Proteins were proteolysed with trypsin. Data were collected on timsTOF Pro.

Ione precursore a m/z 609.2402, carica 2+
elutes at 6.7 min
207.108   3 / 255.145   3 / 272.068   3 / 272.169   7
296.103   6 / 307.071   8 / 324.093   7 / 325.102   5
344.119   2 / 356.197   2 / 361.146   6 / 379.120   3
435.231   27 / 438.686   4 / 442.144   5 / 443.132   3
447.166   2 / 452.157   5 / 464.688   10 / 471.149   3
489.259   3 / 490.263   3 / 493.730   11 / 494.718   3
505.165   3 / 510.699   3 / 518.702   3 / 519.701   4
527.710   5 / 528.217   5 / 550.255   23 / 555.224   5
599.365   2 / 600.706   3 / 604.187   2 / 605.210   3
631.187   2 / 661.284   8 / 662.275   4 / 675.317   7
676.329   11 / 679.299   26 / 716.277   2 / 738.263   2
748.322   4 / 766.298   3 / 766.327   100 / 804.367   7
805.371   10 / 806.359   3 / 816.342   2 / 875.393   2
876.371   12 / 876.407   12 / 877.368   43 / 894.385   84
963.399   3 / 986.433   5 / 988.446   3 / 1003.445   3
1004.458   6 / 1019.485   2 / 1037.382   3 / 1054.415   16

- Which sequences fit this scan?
  YC(+57.02)QSEDYPR
Confidence: very strong
Alternative assignments: -

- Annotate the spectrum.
  255.145 y2-NH3, 272.169 y2, 296.103 a2, 435.231 y3, 452.157 b3, 505.165 int(C(+57.02)QSE), 518.702 y8-H2O++, 527.710 y8++, 528.217 y8++ iso1, 550.255 y4, 661.284 y5-H2O, 662.275 y5-NH3, 679.299 y5, 748.322 y6-H2O, 766.327 y6, 876.371 y7-H2O, 894.385 y7, 1037.382 y8-NH3, 1054.415 y8

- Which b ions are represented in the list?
  b3.

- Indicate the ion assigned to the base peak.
  The peak at m/z 766.327 is y6: the last 6 residues (SEDYPR), charge 1+.

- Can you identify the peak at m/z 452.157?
  m/z 452.157 is identified as b3, representing the first 3 residues (YCQ), charge 1+.